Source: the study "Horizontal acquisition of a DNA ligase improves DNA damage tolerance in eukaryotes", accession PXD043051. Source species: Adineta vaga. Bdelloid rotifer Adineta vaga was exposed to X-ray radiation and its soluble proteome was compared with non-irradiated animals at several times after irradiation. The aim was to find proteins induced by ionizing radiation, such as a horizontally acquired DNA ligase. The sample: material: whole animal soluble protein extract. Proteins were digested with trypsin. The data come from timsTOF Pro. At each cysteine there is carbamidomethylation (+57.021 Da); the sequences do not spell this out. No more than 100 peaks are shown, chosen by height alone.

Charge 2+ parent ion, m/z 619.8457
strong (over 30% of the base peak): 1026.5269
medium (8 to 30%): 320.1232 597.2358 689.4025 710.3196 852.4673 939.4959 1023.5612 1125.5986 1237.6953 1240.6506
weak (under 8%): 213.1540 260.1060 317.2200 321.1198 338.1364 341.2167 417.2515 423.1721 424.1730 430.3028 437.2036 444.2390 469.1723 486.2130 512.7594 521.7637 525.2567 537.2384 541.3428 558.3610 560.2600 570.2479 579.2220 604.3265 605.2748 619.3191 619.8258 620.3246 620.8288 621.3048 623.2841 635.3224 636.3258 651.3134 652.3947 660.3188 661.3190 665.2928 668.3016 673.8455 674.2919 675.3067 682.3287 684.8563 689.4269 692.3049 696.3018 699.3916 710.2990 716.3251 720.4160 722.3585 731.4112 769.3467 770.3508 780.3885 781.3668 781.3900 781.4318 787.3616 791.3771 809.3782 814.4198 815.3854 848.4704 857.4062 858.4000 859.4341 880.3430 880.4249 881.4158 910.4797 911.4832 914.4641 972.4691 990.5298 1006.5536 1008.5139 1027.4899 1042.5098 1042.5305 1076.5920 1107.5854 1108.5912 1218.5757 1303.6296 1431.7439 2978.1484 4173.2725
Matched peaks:
y3 +VAK 317.2200
y4 +I 430.3028
y5 +Q 558.3610
y6 +M 689.4025
y7 +Y 852.4673
y8 +S 939.4959
y9 +S 1026.5269
y10 +V 1125.5986
b7 809.3782
y9-18 1008.5139
y10-18 1107.5854
b7-18 791.3771
a7 781.3900
MQ internal 260.1060
SSY-18 internal 320.1232
SSY internal 338.1364
QIV internal 341.2167
YMQ internal 423.1721
VSSY internal 437.2036
SSYM internal 469.1723
Peptide: LVSSYMQIVAK
Probability: 99%
Elemental formula: C56H95N13O16S; Calculated monoisotopic mass: 1237.6740 Da; Error: +2.3 ppm; Share of listed intensity explained: 45%; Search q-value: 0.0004; Measured neutral mass: 1237.677 Da; Order not shown by the fragments: V9-K11